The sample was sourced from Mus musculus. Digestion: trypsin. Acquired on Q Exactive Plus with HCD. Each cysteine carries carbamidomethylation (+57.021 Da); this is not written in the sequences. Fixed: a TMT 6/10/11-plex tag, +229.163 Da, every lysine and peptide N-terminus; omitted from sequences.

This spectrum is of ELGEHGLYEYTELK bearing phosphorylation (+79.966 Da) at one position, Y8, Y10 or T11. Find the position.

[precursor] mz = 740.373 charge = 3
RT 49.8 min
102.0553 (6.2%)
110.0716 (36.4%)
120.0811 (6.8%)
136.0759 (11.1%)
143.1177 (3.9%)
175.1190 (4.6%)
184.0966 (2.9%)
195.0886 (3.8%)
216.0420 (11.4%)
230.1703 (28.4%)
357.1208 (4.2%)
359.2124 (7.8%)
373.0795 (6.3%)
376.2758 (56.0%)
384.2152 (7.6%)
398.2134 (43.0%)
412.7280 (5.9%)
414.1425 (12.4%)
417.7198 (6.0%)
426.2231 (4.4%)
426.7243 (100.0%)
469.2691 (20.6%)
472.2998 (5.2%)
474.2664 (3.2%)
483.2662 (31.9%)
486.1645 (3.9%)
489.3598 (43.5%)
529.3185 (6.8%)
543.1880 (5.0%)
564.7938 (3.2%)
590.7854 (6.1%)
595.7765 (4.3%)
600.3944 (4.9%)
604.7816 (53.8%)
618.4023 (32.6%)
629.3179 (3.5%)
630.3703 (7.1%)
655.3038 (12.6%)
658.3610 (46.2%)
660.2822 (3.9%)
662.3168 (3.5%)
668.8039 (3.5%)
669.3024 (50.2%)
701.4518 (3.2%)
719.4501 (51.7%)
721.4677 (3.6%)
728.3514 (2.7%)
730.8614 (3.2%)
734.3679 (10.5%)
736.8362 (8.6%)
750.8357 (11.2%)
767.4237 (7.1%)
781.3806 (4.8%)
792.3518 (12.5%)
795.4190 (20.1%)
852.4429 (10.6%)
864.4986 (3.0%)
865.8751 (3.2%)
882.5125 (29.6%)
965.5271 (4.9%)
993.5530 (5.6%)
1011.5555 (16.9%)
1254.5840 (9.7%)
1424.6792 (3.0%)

Y8 fits b8++ at 604.7816, b9++ at 669.3024 and y5+ at 882.5125; the alternative, Y10, fails to. The ions b8++ at 604.7816, b9++ at 669.3024 and y4+ at 719.4501 fit Y8 and not T11. ELGEHGLY[+79.9663]EYTELK, with Y8 as the site.

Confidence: 99%
Fragment matches: 376.2758 y1+, 489.3598 y2+, 618.4023 y3+, 719.4501 y4+, 882.5125 y5+, 1011.5555 y6+, 1254.5840 y7+, 1424.6792 y9+, 781.3806 y10++, 359.2124 b1+, 472.2998 b2+, 529.3185 b3+, 658.3610 b4+, 795.4190 b5+, 398.2134 b5++, 852.4429 b6+, 426.7243 b6++, 965.5271 b7+, 483.2662 b7++, 604.7816 b8++, 669.3024 b9++, 750.8357 b10++, 865.8751 b12++, 600.3944 y3-H2O+, 864.4986 y5-H2O+, 993.5530 y6-H2O+, 417.7198 b6-H2O++, 595.7765 b8-H2O++, 792.3518 b11-H2O++, 630.3703 a4+, 767.4237 a5+, 734.3679 parent-H2O+++, 195.0886 int HG, 357.1208 int LY[+79.9663], 373.0795 int Y[+79.9663]E, 414.1425 int GLY[+79.9663], 486.1645 int LY[+79.9663]E, 543.1880 int GLY[+79.9663]E, 102.0553 E immonium, 110.0716 H immonium, 136.0759 Y immonium, 216.0420 Y(ph) immonium, 230.1703 intact tag